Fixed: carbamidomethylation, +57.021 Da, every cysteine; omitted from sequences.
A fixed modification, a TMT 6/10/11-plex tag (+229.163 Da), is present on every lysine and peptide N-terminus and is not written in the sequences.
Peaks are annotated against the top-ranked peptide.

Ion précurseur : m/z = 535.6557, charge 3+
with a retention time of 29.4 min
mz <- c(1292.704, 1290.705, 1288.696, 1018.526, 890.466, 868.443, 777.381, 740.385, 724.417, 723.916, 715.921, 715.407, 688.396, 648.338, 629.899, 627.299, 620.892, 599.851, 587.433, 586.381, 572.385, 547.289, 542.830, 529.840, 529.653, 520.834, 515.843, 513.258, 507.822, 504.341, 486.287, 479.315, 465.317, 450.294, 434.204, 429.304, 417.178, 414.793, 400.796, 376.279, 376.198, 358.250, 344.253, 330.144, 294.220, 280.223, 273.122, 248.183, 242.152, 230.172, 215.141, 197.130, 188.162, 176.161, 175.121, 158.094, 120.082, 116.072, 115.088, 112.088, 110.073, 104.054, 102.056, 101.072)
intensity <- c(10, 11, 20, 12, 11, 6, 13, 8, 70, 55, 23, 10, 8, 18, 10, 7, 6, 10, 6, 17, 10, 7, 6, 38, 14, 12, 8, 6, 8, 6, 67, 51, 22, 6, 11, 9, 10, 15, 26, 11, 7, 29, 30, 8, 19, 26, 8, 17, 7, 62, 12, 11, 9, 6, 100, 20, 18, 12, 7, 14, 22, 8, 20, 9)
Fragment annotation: 175.121 y1 +R, 434.204 y4 +SGD, 547.289 y5 +L, 648.338 y6 +T, 777.381 y7 +E, 890.466 y8 +L, 1018.526 y9 +Q, 587.433 b1 +K, 294.220 b1(2+), 358.250 b2(2+) +Q, 414.793 b3(2+) +L, 479.315 b4(2+) +E, 529.840 b5(2+) +T, 586.381 b6(2+) +L, 629.899 b7(2+) +S, 715.921 b9(2+) +GD, 158.094 y1-17, 273.122 y2-17, 330.144 y3-17, 417.178 y4-17, 520.834 b5-18(2+), 620.892 b7-18(2+), 529.653 parent-18(3+), 101.072 Q immonium, 102.056 E immonium, 112.088 R-17 immonium, 230.172 whole tag
Proposed sequence: KQLETLSGDR
Chance of being right: 99%
Other possibilities: none
Theoretical neutral mass: 1603.9299 Da
Precursor error: +9.6 ppm
Intensity explained: 49%
Bonds covered: 8 of 9
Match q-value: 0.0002
Observed mass: 1603.945 Da
Order not shown by the fragments: G8-D9

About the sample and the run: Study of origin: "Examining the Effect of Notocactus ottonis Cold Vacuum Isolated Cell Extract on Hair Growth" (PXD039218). Sample details: organism: Mus musculus; material: skin; treatment: vehicle (propylene glycol, ethanol, water); time: 1 week; fraction: 4. Protease for the digest: trypsin. The spectra come from Q Exactive, and fragmentation was by HCD.